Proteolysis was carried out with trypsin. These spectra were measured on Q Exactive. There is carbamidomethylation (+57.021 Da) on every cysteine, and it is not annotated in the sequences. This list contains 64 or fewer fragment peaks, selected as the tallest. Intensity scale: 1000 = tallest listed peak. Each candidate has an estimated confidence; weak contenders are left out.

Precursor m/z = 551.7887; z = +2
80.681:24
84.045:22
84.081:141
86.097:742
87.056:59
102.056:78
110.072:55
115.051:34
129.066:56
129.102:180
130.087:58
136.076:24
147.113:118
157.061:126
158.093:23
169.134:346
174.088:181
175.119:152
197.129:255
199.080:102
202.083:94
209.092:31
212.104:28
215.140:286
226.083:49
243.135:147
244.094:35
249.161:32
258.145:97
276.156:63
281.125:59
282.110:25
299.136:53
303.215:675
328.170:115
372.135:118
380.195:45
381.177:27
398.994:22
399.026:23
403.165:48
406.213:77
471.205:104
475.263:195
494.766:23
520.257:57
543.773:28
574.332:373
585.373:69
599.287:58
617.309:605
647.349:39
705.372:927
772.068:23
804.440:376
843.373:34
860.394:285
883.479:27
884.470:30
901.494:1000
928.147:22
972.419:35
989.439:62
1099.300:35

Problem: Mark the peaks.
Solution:
175.119	y1
303.215	y2
475.263	y4
574.332	y5
705.372	y6
804.440	y7
901.494	y8
494.766	y9++
202.083	b2
299.136	b3
158.093	y1-NH3
883.479	y8-H2O
884.470	y8-NH3
281.125	b3-H2O
282.110	b3-NH3
380.195	b4-H2O
381.177	b4-NH3
87.056	a1
174.088	a2
169.134	internal PV-CO
197.129	internal PV
328.170	internal PVM
403.165	internal MVGD
599.287	internal PVMVGD
84.081	immonium K-NH3

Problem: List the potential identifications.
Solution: NSPVMVGDKR (prob. 99%)
Further peaks fit a co-eluting peptide: IENEPNCVK (2+), giving y1 147.113, b2 243.135, y3 406.213, y4 520.257, y5 617.309, y7 860.394, y8 989.439